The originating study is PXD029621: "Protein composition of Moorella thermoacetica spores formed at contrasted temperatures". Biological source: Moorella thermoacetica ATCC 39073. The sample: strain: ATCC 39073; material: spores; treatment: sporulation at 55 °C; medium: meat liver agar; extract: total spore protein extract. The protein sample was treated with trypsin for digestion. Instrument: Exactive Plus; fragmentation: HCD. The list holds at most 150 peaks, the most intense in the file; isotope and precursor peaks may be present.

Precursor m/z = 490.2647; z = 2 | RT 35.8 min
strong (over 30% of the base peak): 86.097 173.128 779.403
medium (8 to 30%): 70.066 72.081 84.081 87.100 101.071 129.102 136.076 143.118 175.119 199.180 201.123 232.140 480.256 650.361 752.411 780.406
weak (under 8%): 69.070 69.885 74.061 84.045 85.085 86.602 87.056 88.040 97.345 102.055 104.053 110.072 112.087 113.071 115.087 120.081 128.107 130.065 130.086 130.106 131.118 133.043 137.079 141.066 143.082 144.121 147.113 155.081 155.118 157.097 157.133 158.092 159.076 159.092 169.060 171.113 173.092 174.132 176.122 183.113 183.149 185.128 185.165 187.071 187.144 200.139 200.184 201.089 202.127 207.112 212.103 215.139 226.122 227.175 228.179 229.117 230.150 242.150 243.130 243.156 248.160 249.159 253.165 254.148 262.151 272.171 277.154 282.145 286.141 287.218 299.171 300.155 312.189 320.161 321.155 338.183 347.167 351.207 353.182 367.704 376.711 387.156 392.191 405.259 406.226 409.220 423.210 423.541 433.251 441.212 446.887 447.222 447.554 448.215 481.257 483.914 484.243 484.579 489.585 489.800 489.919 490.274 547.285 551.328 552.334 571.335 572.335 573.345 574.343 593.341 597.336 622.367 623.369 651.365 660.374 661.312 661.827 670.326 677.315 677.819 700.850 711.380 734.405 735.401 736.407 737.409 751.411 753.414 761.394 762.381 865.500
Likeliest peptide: TVEGLAAYR
Certainty: 99%
PTMs: none
Formula: C43H70N12O14
Error: +1.4 ppm
Observed mass: 978.515 Da
Order taken from the database: T1-V2
What each peak is: y1 = 175.119 | y2 = 338.183 | y3 = 409.220 | y4 = 480.256 | y5 = 593.341 | y6 = 650.361 | y7 = 779.403 | b2 = 201.123 | y1-NH3 = 158.092 | y2-NH3 = 321.155 | y3-NH3 = 392.191 | y7-H2O = 761.394 | y7-NH3 = 762.381 | b2-H2O = 183.113 | a1 = 74.061 | a2 = 173.128 | int AA-CO = 115.087 | int AA = 143.082 | int GL-CO = 143.118 | int LA-CO = 157.133 | int EG-CO = 159.076 | int EG-H2O = 169.060 | int GL = 171.113 | int LA = 185.128 | int EG = 187.071 | int VE = 229.117 | int GLA = 242.150 | int EGL-H2O = 282.145 | int VEG = 286.141 | int EGL = 300.155 | imm. V = 72.081 | imm. E-H2O = 84.045 | imm. L/I = 86.097 | imm. E = 102.055 | imm. R-NH3 = 112.087 | imm. Y = 136.076 | imm. L/I isotope = 87.100 | imm. Y isotope = 137.079 | int GL-CO isotope = 144.121 | a2 isotope = 174.132 | y1 isotope = 176.122 | b2 isotope = 202.127 | y4 isotope = 481.257 | y6 isotope = 651.365 | y7 isotope = 780.406